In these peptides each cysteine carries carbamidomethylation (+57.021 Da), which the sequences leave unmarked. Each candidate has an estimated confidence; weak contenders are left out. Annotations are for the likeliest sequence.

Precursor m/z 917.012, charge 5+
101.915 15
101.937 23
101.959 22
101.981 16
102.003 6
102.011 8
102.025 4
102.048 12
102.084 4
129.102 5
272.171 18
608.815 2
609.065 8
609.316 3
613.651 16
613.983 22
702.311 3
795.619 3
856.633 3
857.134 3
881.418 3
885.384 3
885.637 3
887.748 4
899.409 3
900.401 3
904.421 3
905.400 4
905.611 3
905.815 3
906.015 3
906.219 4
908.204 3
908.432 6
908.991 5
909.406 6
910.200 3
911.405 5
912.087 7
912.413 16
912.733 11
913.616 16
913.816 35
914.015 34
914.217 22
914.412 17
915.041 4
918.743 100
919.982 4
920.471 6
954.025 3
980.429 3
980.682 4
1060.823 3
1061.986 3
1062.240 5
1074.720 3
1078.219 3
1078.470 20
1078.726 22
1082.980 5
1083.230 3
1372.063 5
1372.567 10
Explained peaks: y2 +PR = 272.17 | y15^2 = 919.98 | y15^3 = 613.65 | b12^2 = 702.31 | b23^2 = 1372.06 | b23^3 = 915.04 | p-NH3^5 = 913.62 | y15^3 iso1 = 613.98 | p-NH3^5 iso1 = 913.82 | p-NH3^5 iso2 = 914.02 | p-NH3^5 iso3 = 914.22 | b23^2 iso1 = 1372.57
First choice: RPSHGKHEDDEDEDEEEDQPRPDHPPQRPSRPEQQEPR
Assignment confidence: 60%
Other candidates: none close

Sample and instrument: Experimental condition: material: tempeh; extract: SDS lysate, S-Trap tryptic peptides. Peptides were produced with trypsin as the protease. MS/MS on Orbitrap Exploris 480, fragmentation by HCD.